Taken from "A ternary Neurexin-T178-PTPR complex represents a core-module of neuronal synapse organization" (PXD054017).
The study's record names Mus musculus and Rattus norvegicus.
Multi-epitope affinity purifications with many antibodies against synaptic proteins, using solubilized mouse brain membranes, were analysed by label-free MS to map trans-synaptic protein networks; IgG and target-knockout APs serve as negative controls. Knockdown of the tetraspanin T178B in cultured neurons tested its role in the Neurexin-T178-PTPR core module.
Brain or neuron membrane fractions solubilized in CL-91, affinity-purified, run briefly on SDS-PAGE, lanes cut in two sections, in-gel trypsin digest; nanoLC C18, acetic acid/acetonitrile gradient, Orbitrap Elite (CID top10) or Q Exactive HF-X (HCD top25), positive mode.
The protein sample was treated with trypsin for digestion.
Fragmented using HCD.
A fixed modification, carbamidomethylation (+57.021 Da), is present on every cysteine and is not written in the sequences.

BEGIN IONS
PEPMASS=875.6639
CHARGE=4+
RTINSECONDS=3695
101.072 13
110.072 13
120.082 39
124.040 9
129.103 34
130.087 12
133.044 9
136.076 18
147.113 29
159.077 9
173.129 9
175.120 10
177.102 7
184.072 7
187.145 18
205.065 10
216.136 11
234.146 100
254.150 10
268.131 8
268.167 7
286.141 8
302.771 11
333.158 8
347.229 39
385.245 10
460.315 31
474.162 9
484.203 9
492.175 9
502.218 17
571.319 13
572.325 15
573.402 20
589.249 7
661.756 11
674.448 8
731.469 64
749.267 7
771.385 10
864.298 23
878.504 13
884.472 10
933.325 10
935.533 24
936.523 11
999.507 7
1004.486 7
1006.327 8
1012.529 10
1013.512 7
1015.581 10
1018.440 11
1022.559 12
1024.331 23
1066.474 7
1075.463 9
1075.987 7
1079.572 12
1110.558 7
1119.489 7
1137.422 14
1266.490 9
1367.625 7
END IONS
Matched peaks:
101.072  immonium Q
110.072  immonium H
120.082  immonium F
129.103  a1
130.087  y1-NH3
133.044  immonium C(cam)
147.113  y1
159.077  internal GT
205.065  internal GM[Oxidation]
216.136  y2-H2O
234.146  y2
268.131  b2-H2O
286.141  b2
333.158  internal QGF
347.229  y3
385.245  internal GTLL
460.315  y4
484.203  b4-H2O
502.218  b4
573.402  y5
589.249  b5
661.756  b11++
674.448  y6
731.469  y7
864.298  b7
878.504  y8
935.533  y9
1006.327  b8-H2O
1015.581  y11-CH4SO
1018.440  b17++
1022.559  y10
1024.331  b8
1079.572  y11
1137.422  b9
Rank 1: [Formyl]-KESESCDCLQGFQLTHSLGGGTGSGM[Oxidation]GTLLISK
Reliability: very likely, 90%
Runners-up: none
Mods: formylation on the N-terminus and oxidation on M26 | Molecular formula: C144H235N41O54S3 | Calculated mass: 3498.6065 Da | Backbone bonds with an ion: 19 of 32 | Neutral mass: 3498.626 Da